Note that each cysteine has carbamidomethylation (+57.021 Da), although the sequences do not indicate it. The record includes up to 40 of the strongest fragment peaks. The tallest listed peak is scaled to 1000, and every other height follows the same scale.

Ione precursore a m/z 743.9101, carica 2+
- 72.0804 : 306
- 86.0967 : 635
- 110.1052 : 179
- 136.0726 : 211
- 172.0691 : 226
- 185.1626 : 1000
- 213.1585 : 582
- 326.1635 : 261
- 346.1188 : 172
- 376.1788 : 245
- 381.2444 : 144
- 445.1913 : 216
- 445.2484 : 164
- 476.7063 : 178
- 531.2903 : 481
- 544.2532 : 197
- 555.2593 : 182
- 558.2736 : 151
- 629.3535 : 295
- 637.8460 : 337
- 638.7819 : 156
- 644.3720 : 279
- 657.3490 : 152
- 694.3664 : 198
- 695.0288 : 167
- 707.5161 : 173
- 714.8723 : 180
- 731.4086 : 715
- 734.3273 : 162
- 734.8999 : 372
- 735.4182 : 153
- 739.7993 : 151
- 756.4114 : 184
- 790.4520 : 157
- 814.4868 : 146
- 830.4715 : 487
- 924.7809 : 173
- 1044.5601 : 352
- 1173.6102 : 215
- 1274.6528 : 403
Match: VIATRTSREPSNR [very low, 20%]; alternatively VLSEIANK[Carbamyl]SNRGR [very low, 10%]
More than one peptide fits the precursor and some of the fragments.
Precursor neutral mass: 1485.806 Da
Matched peaks (best match): [(1274.6528, "y11"), (694.3664, "y12²⁺"), (213.1585, "b2"), (185.1626, "a2"), (734.8999, "p-H2O²⁺"), (72.0804, "imm(V)"), (86.0967, "imm(L/I)")]

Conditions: The sample originates from Morus alba. Sample details: material: suspension culture cells; extract: total protein, phenol extraction, tryptic digest. The peptides come from proteins digested with trypsin. Data were collected with CID fragmentation on 6550 iFunnel Q-TOF LC/MS.